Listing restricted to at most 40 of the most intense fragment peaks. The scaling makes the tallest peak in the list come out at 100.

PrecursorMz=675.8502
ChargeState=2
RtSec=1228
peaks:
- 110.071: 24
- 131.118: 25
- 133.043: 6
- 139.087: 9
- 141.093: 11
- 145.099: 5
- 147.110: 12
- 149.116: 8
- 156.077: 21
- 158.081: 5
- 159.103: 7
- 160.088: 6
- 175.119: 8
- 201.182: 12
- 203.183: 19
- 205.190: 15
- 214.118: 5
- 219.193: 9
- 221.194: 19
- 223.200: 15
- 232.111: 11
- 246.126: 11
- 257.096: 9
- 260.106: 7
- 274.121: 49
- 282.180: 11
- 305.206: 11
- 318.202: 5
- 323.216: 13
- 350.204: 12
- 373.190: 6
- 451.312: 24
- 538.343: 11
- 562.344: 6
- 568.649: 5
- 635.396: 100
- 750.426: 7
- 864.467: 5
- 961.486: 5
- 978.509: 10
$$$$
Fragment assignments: {"451.312": "y1", "538.343": "y2", "635.396": "y3", "750.426": "y4", "864.467": "y5", "978.509": "y6", "274.121": "b2", "373.190": "b3", "961.486": "y6-NH3", "246.126": "a2", "214.118": "internal VN", "232.111": "internal C[Carbamidomethyl]V-CO", "260.106": "internal C[Carbamidomethyl]V", "133.043": "imm C(cam)"}
Sequence: LC[Carbamidomethyl]VNNDPSK[iTRAQ8plex] (0.99)
Molecular formula: C49[13C]7H95N16[15N]O19S
Calculated mass: 1349.6916 Da
Precursor mass error: -4.3 ppm
Explained intensity: 46%
Cleavages seen: 7 of 8
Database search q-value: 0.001
Protein: Chitin-binding type-4 domain-containing protein (C7M84_002280, A0A3R7PPZ3)
Protein's organism: Penaeus vannamei
Precursor neutral mass: 1349.686 Da

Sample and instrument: Sample organism: Penaeus vannamei. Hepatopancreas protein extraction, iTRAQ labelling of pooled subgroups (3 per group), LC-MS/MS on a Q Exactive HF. The sample: material: hepatopancreas; treatment: white spot syndrome virus infection; time: 12 h post infection. Digestion of the proteins employed trypsin. Spectrometer: Q Exactive HF.